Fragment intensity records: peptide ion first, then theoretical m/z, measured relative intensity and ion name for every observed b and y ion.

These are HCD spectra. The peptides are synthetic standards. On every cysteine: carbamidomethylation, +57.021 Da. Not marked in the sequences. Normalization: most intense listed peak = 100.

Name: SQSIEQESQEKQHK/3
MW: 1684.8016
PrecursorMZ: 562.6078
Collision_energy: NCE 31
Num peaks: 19
147.113 11 y1
216.098 36 b2
284.172 8 y2
303.130 6 b3
412.230 4 y3
442.733 3 y7^2
507.254 7 y8^2
540.325 5 y4
545.257 6 b5
571.283 11 y9^2
635.805 30 y10^2
669.368 3 y5
692.347 21 y11^2
735.863 100 y12^2
797.426 3 y6
884.458 10 y7
1013.501 7 y8
1141.560 3 y9
1270.602 3 y10

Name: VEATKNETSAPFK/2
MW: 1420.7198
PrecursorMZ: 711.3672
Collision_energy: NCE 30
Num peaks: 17
147.113 18 y1
229.118 7 b2
294.181 19 y2
300.155 3 b3
391.234 100 y3
462.271 19 y4
529.298 11 b5
549.303 18 y5
643.341 2 b6
650.351 26 y6
772.384 6 b7
779.393 18 y7
873.431 3 b8
893.436 40 y8
960.463 4 b9
1031.500 28 b10
1275.622 5 b12

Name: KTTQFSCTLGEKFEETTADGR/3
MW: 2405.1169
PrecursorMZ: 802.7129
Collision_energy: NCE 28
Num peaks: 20
175.119 35 y1
230.150 13 b2
232.140 100 y2
513.230 10 y9^2
519.252 19 y5
577.278 38 y10^2
620.300 40 y6
670.310 19 y12^2
749.342 33 y7
764.877 24 b13^2
878.385 57 y8
900.907 30 y16^2
974.441 38 y17^2
1025.453 73 y9
1038.471 19 y18^2
1067.519 27 b9
1087.999 32 b19^2
1088.994 49 y19^2
1139.518 59 y20^2
1253.583 17 b11

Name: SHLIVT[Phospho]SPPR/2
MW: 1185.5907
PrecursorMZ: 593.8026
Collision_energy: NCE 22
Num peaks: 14
175.119 22 y1
225.098 100 b2
272.172 6 y2
338.182 83 b3
369.224 43 y3
451.266 50 b4
456.257 39 y4
550.335 29 b5
637.271 26 y5
736.339 43 y6
818.381 16 b7
849.423 67 y7
962.507 100 y8
1012.486 16 b9

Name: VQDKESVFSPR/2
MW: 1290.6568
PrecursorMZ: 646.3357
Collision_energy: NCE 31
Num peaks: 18
175.119 8 y1
228.134 45 b2
272.172 13 y2
343.161 19 b3
359.204 23 y3
471.256 7 b4
475.259 22 y8^2
506.272 28 y4
532.772 33 y9^2
596.801 41 y10^2
600.299 19 b5
605.341 21 y5
687.331 8 b6
692.373 72 y6
786.399 5 b7
821.415 81 y7
949.510 37 y8
1064.537 100 y9

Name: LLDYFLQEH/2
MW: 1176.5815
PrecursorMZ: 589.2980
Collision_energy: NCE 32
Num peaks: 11
156.077 37 y1
227.175 42 b2
285.119 34 y2
342.202 44 b3
413.178 27 y3
526.262 48 y4
652.334 5 b5
673.330 41 y5
836.394 35 y6
951.421 100 y7
1064.505 17 y8